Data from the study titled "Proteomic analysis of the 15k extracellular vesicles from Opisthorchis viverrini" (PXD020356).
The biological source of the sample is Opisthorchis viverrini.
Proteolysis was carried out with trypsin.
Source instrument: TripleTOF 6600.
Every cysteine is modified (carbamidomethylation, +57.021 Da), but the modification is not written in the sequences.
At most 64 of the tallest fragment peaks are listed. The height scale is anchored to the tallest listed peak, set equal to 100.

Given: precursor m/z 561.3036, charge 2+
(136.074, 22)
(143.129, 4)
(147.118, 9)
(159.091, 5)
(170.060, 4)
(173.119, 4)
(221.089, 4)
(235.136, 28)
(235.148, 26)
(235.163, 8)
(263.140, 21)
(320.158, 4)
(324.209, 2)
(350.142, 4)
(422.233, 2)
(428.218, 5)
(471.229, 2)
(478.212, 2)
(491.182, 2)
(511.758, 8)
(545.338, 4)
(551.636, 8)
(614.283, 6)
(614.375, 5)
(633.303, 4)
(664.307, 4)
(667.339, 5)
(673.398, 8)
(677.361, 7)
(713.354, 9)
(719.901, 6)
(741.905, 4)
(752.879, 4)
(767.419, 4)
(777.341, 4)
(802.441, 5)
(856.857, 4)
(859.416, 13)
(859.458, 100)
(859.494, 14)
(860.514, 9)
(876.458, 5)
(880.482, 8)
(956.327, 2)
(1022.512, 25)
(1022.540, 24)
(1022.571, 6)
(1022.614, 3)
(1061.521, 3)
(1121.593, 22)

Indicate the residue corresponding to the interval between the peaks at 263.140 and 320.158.
Here the gap is 57.018, a match for glycine (G) with its residue mass of 57.021.

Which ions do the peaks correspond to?
- imm Y, 136.074
- imm W, 159.091
- internal-YG, 221.089
- b2, 263.140
- b3, 320.158
- y8++, 511.758
- y4, 545.338
- y5, 673.398
- y6, 802.441
- y7, 859.458
- y8, 1022.540
- precursor, 1121.593

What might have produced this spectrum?
- VYGEQWLVK (confidence 0.99)

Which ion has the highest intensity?
The peak at m/z 859.458 is y7: the last 7 residues (GEQWLVK), charge 1+.

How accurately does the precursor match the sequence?
Calculated m/z: 561.3031; error: +0.8 ppm.

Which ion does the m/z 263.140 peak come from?
At m/z 263.140 the ion is b2, which denotes the first 2 residues (VY), charge 1+.